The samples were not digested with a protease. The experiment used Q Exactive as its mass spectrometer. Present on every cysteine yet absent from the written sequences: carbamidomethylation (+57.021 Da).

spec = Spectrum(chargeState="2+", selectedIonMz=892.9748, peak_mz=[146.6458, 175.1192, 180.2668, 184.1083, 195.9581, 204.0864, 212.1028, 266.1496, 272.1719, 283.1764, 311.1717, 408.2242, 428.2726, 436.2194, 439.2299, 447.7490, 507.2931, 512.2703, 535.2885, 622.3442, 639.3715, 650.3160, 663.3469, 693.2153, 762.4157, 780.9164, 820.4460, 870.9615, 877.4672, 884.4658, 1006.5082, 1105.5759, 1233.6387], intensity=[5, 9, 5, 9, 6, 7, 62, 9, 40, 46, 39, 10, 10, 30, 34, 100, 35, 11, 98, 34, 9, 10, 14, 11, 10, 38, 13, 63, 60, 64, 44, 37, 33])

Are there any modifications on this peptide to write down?
The answer is yes: cyclisation to pyroglutamate on the N-terminus.

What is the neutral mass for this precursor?
The value is 1783.935 Da, the product of (m/z − 1.00728) and 2.

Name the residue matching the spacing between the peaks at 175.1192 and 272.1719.
Measured gap 97.0527 versus residue mass 97.0528: a match to proline (P).

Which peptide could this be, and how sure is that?
[-17.0265]-QLPNVQVEGPTPNRPR
Estimated confidence: secure

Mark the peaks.
175.1192 y(1)
272.1719 y(2)
428.2726 y(3)
639.3715 y(5)
447.7490 y(8)^2
512.2703 y(9)^2
780.9164 y(14)^2
436.2194 b(4)
535.2885 b(5)
663.3469 b(6)
762.4157 b(7)
622.3442 y(5)-NH3
820.4460 y(7)-NH3
877.4672 y(8)-NH3
1006.5082 y(9)-NH3
1105.5759 y(10)-NH3
1233.6387 y(11)-NH3
408.2242 a(4)
507.2931 a(5)
884.4658 parent-NH3^2
184.1083 int PN-CO
212.1028 int PN
311.1717 int PNV
439.2299 int PNVQ

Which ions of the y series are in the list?
y1, y2, y3, y5, y8, y9 and y14.

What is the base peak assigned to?
m/z 447.7490: y(8)^2, the last 8 residues (GPTPNRPR), charge 2+.

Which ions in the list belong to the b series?
b4, b5, b6 and b7.